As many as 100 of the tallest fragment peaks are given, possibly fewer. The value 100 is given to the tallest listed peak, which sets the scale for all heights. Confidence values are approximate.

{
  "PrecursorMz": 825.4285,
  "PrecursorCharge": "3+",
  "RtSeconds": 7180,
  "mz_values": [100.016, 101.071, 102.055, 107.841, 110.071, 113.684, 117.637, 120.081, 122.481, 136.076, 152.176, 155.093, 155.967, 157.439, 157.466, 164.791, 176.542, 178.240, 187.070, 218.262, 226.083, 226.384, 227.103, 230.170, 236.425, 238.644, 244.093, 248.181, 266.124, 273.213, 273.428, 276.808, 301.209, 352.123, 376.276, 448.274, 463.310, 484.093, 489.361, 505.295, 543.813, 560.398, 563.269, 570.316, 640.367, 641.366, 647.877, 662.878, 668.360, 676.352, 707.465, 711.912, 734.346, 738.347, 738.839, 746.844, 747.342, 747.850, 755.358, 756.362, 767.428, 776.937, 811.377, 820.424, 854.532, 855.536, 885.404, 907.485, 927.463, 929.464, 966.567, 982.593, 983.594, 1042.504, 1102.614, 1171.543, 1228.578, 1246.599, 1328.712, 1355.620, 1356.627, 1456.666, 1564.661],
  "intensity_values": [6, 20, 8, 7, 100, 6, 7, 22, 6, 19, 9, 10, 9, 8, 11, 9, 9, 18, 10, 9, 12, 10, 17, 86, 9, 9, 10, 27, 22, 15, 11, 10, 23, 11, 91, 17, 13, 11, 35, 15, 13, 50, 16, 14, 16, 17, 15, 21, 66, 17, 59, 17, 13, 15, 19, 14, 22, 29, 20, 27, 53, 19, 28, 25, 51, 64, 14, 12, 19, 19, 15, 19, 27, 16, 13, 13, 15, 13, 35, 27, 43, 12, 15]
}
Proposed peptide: (tmt)-AFGYVC(cam)GGEGQHQFFAIK(tmt) [firm]
PTMs: a TMT 6/10/11-plex tag on the N-terminus, carbamidomethylation on C6 and a TMT 6/10/11-plex tag on K18; Formula: C109[13C]8H170N26[15N]2O29S; Calculated monoisotopic mass: 2473.2618 Da; Precursor mass error: +0.7 ppm; Matched intensity: 55%; Backbone bonds with an ion: 13 of 17; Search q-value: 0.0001; Protein: PID domain-containing protein (DAB2, A0ABI8A4X8); Residues: 133-150; Taxon: Felis catus; Neutral mass: 2473.264 Da; Residues whose order the peaks leave open: G7-Q11
Labelled peaks: 101.071: immonium Q | 102.055: immonium E | 110.071: immonium H | 120.081: immonium F | 136.076: immonium Y | 187.070: int(GE) | 226.083: int(GGE-H2O) | 230.170: whole tag | 244.093: int(GGE) | 266.124: int(QH) | 273.213: a1 | 301.209: b1 | 376.276: y1 | 448.274: b2 | 489.361: y2 | 505.295: b3 | 560.398: y3 | 640.367: a4 | 668.360: b4 | 707.465: y4 | 746.844: b12²⁺ | 747.342: b12²⁺ 13C | 747.850: b12²⁺ 13C2 | 767.428: b5 | 854.532: y5 | 927.463: b6 | 982.593: y6 | 1102.614: y7-NH3 | 1355.620: b11 | 1356.627: b11 13C

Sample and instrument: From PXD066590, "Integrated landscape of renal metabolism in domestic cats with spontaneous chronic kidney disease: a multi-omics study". This sample is of Felis catus origin. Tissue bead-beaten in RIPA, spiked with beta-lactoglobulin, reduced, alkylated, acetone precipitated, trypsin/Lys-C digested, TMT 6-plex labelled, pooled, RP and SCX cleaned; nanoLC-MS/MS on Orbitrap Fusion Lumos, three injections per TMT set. Conditions of this sample: material: kidney medulla. The protein sample was treated with trypsin for digestion. Instrument of acquisition: Orbitrap Fusion Lumos.